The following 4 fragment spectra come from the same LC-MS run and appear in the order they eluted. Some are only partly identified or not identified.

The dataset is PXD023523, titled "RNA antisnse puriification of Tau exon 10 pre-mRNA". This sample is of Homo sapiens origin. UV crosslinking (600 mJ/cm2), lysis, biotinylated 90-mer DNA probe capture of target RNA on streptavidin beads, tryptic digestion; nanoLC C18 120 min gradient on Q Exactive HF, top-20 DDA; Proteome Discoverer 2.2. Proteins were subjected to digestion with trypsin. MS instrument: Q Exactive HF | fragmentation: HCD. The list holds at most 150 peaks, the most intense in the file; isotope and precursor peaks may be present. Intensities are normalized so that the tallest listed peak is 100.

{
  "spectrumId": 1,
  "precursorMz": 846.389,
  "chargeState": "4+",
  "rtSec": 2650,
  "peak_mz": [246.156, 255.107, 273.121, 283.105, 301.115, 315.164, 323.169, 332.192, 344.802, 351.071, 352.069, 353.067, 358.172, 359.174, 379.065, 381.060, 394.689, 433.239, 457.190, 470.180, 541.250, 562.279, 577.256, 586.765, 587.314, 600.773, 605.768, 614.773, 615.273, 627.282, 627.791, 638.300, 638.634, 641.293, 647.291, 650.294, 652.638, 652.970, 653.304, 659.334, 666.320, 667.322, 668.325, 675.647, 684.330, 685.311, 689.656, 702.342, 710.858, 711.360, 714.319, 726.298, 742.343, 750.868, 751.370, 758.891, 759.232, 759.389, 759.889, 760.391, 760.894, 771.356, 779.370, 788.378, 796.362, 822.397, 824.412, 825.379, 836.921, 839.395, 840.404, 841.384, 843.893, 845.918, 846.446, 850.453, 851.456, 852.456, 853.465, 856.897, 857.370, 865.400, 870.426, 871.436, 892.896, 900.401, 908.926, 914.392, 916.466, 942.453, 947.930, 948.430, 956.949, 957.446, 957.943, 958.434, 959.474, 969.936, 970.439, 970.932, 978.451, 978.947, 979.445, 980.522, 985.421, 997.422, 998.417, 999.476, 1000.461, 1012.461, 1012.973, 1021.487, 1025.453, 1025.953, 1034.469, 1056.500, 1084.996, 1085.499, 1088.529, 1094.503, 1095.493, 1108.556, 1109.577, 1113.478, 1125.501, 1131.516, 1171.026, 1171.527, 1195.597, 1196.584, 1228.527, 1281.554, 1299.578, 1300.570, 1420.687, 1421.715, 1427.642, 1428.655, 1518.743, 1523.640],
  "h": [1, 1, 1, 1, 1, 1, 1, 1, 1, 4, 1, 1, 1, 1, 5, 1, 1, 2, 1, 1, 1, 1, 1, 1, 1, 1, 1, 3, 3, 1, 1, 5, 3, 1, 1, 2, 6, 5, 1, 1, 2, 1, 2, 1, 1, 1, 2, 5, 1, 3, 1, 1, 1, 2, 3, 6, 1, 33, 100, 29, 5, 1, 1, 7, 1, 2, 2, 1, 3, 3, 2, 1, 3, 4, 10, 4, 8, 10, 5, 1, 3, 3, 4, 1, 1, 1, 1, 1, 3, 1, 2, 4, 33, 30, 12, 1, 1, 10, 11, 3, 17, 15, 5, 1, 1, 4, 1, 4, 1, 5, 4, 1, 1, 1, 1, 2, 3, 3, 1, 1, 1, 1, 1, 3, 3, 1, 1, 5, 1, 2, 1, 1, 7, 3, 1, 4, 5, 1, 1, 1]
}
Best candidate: unassigned

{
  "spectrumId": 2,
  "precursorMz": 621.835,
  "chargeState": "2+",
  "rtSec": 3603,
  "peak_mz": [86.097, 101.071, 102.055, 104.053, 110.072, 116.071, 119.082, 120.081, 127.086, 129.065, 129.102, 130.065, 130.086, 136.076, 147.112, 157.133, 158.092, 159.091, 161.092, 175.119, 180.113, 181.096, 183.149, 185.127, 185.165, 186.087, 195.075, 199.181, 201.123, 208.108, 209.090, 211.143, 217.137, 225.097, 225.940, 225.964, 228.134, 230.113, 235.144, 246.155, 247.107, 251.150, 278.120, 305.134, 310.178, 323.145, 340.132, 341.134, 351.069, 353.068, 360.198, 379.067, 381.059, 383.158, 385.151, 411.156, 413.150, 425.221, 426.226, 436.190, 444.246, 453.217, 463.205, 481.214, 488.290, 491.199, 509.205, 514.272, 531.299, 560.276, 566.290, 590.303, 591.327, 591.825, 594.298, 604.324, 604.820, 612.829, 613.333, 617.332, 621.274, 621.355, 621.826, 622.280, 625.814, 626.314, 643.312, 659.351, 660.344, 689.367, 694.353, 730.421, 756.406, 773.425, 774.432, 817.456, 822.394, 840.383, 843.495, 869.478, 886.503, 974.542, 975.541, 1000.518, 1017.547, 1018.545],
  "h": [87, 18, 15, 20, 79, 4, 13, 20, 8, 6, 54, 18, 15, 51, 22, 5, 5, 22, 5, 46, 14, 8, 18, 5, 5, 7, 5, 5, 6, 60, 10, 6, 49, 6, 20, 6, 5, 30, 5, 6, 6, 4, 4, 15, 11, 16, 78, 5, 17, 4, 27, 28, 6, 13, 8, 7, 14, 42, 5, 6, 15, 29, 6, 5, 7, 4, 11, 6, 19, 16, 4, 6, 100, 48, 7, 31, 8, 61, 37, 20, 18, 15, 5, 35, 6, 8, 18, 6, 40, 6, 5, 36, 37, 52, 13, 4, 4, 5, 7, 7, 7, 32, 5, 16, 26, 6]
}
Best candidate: QPMILEK[+43.0058]GQR [0.90]
Peak identities:
| m/z | ion |
|---|---|
| 175.12 | y1 |
| 360.20 | y3 |
| 531.30 | y4 |
| 660.34 | y5 |
| 773.43 | y6 |
| 886.50 | y7 |
| 1017.55 | y8 |
| 158.09 | y1-NH3 |
| 514.27 | y4-NH3 |
| 643.31 | y5-NH3 |
| 756.41 | y6-NH3 |
| 869.48 | y7-NH3 |
| 1000.52 | y8-NH3 |
| 208.11 | b2-H2O |
| 209.09 | b2-NH3 |
| 340.13 | b3-NH3 |
| 453.22 | b4-NH3 |
| 694.35 | b6-H2O |
| 101.07 | a1 |
| 612.83 | parent-H2O 2+ |
| 86.10 | imm. L/I |
| 102.06 | imm. E |
| 104.05 | imm. M |
| 341.13 | b3-NH3 isotope |
| 613.33 | parent-H2O 2+ isotope |
| 774.43 | y6 isotope |
| 1018.55 | y8 isotope |

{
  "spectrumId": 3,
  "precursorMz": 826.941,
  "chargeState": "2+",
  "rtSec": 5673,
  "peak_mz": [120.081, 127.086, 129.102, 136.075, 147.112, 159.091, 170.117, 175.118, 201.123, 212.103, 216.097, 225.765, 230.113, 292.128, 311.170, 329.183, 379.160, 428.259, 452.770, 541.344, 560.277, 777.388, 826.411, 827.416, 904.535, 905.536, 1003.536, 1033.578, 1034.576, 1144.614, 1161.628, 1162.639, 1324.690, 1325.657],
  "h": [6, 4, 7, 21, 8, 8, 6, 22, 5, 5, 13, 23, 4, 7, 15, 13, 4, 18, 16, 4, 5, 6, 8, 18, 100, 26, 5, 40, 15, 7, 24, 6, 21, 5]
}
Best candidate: LSQYQEPLH[+15.9949]LPGVR [0.50] / LSQYQEP[+15.9949]LHLPGVR [0.25]
The peaks do not settle the modification site.
Peak identities for the first candidate:
| m/z | ion |
|---|---|
| 175.12 | y1 |
| 428.26 | y4 |
| 541.34 | y5 |
| 904.54 | y8 |
| 452.77 | y8 2+ |
| 1033.58 | y9 |
| 1161.63 | y10 |
| 1324.69 | y11 |
| 201.12 | b2 |
| 329.18 | b3 |
| 1144.61 | y10-NH3 |
| 311.17 | b3-H2O |
| 216.10 | internal SQ |
| 292.13 | internal QY |
| 379.16 | internal SQY |
| 136.08 | imm. Y |
| 905.54 | y8 isotope |
| 1034.58 | y9 isotope |
| 1162.64 | y10 isotope |

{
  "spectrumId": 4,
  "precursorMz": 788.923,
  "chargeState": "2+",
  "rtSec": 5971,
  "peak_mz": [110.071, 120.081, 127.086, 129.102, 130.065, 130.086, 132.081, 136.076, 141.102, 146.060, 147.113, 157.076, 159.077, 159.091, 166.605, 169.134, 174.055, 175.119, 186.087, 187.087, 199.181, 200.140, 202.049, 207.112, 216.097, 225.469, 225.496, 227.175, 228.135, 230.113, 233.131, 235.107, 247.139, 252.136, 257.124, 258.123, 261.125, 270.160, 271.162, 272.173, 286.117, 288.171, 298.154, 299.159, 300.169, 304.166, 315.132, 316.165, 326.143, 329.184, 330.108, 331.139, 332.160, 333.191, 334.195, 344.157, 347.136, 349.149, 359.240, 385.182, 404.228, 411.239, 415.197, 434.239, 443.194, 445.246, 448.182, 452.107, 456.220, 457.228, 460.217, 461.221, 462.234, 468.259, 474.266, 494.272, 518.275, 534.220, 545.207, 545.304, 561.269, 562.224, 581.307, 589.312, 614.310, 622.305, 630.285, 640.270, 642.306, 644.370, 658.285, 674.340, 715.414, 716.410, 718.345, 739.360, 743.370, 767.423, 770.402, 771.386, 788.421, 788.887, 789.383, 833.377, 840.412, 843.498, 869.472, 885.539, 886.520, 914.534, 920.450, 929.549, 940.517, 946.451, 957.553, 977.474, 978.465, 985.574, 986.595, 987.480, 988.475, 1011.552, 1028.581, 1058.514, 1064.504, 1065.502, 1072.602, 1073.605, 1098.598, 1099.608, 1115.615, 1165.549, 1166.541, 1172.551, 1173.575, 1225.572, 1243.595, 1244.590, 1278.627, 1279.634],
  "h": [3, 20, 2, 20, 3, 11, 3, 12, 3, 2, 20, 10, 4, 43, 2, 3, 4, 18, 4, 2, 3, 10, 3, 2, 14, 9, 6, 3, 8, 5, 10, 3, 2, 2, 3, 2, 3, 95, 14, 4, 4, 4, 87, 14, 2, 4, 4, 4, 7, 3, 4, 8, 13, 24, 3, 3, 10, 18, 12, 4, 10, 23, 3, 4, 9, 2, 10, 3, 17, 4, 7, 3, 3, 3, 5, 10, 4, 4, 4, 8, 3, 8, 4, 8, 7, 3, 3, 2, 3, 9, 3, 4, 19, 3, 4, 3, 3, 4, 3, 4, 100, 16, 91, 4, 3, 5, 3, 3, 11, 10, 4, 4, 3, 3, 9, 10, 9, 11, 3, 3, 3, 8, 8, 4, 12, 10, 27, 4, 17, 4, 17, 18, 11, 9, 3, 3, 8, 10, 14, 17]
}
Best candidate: FSNISAAK[+43.0058]AVADAIR [0.90]
Peak identities:
| m/z | ion |
|---|---|
| 175.12 | y1 |
| 359.24 | y3 |
| 474.27 | y4 |
| 545.30 | y5 |
| 644.37 | y6 |
| 715.41 | y7 |
| 886.52 | y8 |
| 957.55 | y9 |
| 1028.58 | y10 |
| 1115.62 | y11 |
| 235.11 | b2 |
| 349.15 | b3 |
| 462.23 | b4 |
| 869.47 | y8-NH3 |
| 940.52 | y9-NH3 |
| 1011.55 | y10-NH3 |
| 1098.60 | y11-NH3 |
| 331.14 | b3-H2O |
| 207.11 | a2 |
| 434.24 | a4 |
| 120.08 | imm. F |
| 1099.61 | y11-NH3 isotope |